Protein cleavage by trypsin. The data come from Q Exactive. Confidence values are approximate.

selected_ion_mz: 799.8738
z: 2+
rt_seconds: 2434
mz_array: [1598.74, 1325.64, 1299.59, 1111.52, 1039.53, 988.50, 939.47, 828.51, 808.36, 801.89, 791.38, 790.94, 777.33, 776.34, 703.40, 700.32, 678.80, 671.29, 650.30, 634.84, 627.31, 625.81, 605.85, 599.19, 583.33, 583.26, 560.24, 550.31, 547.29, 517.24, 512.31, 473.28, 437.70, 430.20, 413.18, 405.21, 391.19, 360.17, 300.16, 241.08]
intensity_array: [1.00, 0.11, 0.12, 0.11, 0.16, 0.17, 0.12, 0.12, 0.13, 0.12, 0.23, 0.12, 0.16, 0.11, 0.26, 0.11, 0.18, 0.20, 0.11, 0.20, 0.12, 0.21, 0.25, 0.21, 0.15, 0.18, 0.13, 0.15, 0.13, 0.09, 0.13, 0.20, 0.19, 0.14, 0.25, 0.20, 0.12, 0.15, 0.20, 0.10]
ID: VAEEMTFFPRDEK 0.90
Elemental formula: C71H107N17O23S; Cleavages seen: 5 of 12; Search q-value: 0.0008; Observed mass: 1597.733 Da; Stretches of unproven order: V1-E3, E4-M5, T6-F7, F8-P9, D11-K13
Annotation: {"300.16": "b3", "391.19": "y3", "547.29": "y4", "560.24": "b5", "627.31": "y5-NH3", "650.30": "y10 2+", "791.38": "precursor-NH3 2+", "808.36": "b7", "1039.53": "y8", "1299.59": "y10"}